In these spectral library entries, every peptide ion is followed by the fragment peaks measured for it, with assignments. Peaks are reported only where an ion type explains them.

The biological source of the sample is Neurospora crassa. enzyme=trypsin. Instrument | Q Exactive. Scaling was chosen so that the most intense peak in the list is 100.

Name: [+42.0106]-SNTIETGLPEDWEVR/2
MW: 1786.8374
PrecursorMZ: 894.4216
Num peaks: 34
102.055 5 a1
130.051 5 b1
143.118 9 internal GL-CO
159.092 8 W immonium
171.113 8 internal GL
175.119 22 y1
183.149 5 internal LP-CO
187.144 6 internal TI-CO
197.129 5 internal TI-H2O
211.144 5 internal LP
215.140 6 internal TI
216.098 6 a2
226.083 17 b2-H2O
244.093 11 b2
274.188 23 y2
317.146 13 a3
327.130 100 b3-H2O
342.130 9 internal PED
345.141 61 b3
403.231 5 y3
440.215 53 b4-H2O
458.225 25 b4
569.254 5 b5-H2O
587.268 8 b5
589.310 44 y4
657.250 5 internal PEDWE
704.334 10 y5
727.323 7 b7-H2O
913.410 5 y7-NH3
930.432 82 y7
1043.513 8 y8
1100.540 21 y9
1201.588 17 y10
1330.632 18 y11
Match confidence: confident

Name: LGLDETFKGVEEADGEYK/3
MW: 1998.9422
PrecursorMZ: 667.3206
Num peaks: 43
102.056 11 E immonium
120.081 26 F immonium
129.103 100 y1-H2O
130.087 14 y1-NH3
136.076 25 Y immonium
143.118 25 a2
147.113 20 y1
159.077 3 internal AD-CO
171.113 31 b2
187.071 8 internal AD
201.123 6 internal LD-CO
217.083 3 internal DE-CO
229.118 9 internal LD
241.080 2 internal EE-H2O
245.078 18 internal DE
259.093 2 internal EE
276.171 16 internal FK
286.140 12 internal GLD
292.166 3 y2-H2O
293.149 2 y2-NH3
302.099 7 internal DGE
310.176 43 y2
328.113 14 internal DET-H2O
346.125 13 internal DET
358.161 2 internal LDE
373.135 2 internal EADG
399.224 2 b4
415.183 2 internal GLDE
421.209 2 y3-H2O
496.241 30 y4
611.264 10 y5
612.792 2 y11++
664.293 2 y6-H2O
682.300 14 y6
793.339 3 y7-H2O
811.343 9 y7
858.889 2 y15++
940.388 15 y8
943.940 2 y17++
1039.448 3 y9
1078.454 3 y10-H2O
1096.476 32 y10
1224.571 10 y11
Match confidence: confident